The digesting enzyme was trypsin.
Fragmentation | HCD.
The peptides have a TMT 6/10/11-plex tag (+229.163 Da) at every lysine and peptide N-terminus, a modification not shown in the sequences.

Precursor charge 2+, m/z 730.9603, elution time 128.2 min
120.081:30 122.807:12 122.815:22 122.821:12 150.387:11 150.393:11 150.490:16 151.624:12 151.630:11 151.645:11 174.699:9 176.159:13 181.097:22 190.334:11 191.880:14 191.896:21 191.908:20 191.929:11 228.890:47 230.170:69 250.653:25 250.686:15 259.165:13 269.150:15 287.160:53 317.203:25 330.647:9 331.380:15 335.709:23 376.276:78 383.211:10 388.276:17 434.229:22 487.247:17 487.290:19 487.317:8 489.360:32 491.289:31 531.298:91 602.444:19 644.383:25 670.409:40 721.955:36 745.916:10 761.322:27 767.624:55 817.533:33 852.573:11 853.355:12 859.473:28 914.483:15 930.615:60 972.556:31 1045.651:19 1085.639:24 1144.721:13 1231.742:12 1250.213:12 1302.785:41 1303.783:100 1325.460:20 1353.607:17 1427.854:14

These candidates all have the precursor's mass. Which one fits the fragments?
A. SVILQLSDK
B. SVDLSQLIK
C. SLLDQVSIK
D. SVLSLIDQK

SVDLSQLIK, option B. Looking at matched b and y ions, we get 5 for A, 13 for B, 6 for C and 5 for D.

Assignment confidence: 99%
Marked peaks: b3 at 531.298, y1 at 376.276, cleaved tag at 230.170, y6 at 930.615, parent-H2O++ at 721.955, y5 at 817.533, y2 at 489.360, b7 at 972.556, b6 at 859.473, b4 at 644.383, b1 at 317.203, b8 at 1085.639, y7 at 1045.651, y3 at 602.444, a2 at 388.276, y8 at 1144.721